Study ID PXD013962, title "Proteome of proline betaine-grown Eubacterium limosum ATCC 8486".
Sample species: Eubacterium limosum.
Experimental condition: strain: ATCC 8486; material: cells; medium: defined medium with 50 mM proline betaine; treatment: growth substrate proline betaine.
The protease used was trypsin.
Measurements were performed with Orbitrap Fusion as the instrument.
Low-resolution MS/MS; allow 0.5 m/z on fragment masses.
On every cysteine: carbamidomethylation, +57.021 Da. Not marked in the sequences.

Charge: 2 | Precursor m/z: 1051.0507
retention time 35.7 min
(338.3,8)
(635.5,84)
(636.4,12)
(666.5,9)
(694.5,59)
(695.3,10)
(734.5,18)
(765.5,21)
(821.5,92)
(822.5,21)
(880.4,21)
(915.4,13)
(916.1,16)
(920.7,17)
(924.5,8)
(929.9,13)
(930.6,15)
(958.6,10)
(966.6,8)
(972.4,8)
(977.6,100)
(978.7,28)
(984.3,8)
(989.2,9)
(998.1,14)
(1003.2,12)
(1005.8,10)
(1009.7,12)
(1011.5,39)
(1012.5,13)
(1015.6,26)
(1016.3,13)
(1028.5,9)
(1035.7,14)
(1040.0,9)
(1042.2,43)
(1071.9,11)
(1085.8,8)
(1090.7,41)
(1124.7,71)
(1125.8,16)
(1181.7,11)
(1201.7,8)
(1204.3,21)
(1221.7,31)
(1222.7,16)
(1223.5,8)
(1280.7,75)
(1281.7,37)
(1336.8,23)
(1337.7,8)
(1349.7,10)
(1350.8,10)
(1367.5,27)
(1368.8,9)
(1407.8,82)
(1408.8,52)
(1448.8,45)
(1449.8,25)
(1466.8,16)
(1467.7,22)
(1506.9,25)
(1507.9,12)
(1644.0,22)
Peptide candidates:
1. GTIWHVADMLGVSVPTVYR 99%
Mods: none
Monoisotopic mass: 2100.0826 Da
Precursor error: +2.0 ppm
Explained intensity: 78%
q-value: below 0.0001
Taxon: Eubacterium limosum
Observed mass: 2100.087 Da
Identified fragments: {"y2": 338.3, "y5": 635.5, "y6": 734.5, "y7": 821.5, "y8": 920.7, "y9": 977.6, "y10": 1090.7, "y11": 1221.7, "y12": 1336.8, "y13": 1407.8, "y14": 1506.9, "y15": 1644.0, "y17^2": 972.4, "b6": 694.5, "b7": 765.5, "b8": 880.4, "b9": 1011.5, "b10": 1124.7, "b11": 1181.7, "b12": 1280.7, "b14": 1466.8, "b13-18": 1349.7, "b14-18": 1448.8, "a6": 666.5, "parent-18^2": 1042.2, "y5 13C": 636.4, "b6 13C": 695.3, "y7 13C": 822.5, "y9 13C": 978.7, "b9 13C": 1012.5, "b10 13C": 1125.8, "y11 13C": 1222.7, "b12 13C": 1281.7, "y12 13C": 1337.7, "y13 13C": 1408.8, "b14-18 13C": 1449.8, "y14 13C": 1507.9}